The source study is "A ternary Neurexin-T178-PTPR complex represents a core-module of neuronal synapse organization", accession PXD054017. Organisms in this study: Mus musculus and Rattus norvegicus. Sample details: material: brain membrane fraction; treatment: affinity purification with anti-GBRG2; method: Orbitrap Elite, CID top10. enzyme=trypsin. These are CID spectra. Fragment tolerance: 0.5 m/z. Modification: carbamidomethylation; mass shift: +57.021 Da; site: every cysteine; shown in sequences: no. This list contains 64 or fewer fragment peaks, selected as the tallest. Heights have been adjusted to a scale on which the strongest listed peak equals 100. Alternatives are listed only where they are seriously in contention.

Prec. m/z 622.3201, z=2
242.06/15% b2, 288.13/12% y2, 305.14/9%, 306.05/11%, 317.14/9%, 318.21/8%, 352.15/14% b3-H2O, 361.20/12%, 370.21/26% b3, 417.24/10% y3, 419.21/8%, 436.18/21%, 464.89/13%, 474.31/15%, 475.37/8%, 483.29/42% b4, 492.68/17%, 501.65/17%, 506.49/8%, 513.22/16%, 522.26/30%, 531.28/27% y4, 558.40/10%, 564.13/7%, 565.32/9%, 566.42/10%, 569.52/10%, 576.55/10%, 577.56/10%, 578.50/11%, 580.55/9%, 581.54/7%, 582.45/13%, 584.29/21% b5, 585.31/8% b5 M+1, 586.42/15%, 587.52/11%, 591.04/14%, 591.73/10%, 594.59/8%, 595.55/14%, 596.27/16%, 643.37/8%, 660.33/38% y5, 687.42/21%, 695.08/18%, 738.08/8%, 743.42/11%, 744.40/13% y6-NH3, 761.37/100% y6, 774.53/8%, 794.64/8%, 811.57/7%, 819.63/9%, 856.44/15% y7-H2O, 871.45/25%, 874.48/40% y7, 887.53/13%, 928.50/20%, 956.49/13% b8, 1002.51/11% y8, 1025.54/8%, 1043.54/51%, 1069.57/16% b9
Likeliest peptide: [+27.9949]-NVQLTENEIR
Estimated confidence: 90%
PTMs: formylation on the N-terminus
Monoisotopic mass: 1242.6204 Da
Backbone bonds with an ion: 8 of 9
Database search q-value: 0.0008
Observed mass: 1242.626 Da
Order not fixed by the main ion series: N1-V2